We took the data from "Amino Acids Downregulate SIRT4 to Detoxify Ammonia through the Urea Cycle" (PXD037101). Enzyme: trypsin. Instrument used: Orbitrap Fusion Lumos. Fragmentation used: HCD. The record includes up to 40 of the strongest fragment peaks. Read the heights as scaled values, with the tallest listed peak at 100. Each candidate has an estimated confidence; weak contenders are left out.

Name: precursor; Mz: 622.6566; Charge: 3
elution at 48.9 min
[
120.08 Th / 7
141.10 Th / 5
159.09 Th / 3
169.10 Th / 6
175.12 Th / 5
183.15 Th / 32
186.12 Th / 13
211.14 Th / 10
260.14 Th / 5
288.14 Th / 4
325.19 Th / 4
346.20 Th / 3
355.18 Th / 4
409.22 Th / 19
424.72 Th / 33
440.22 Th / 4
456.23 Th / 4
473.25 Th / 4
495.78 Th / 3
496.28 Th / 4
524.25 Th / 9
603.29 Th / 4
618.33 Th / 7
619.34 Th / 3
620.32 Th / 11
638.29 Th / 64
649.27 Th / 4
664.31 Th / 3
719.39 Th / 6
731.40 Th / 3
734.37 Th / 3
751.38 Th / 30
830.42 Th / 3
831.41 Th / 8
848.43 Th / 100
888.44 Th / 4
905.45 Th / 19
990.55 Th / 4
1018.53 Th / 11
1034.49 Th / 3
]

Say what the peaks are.
175.12 -> y1, 409.22 -> y3, 524.25 -> y4, 638.29 -> y5, 751.38 -> y6, 288.14 -> b2, 473.25 -> b3, 620.32 -> b4, 719.39 -> b5, 848.43 -> b6, 424.72 -> b6^2+, 905.45 -> b7, 1018.53 -> b8, 456.23 -> b3-17, 603.29 -> b4-17, 830.42 -> b6-18, 831.41 -> b6-17, 888.44 -> b7-17, 260.14 -> a2, 990.55 -> a8, 183.15 -> internal LP-28, 211.14 -> internal LP, 325.19 -> internal PIN, 120.08 -> F immonium, 159.09 -> W immonium

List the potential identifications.
TWK[+57.0215]FVEGLPINDFSR, 85%

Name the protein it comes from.
Malate dehydrogenase, cytoplasmic (Mdh1, P14152), residues 296 to 310.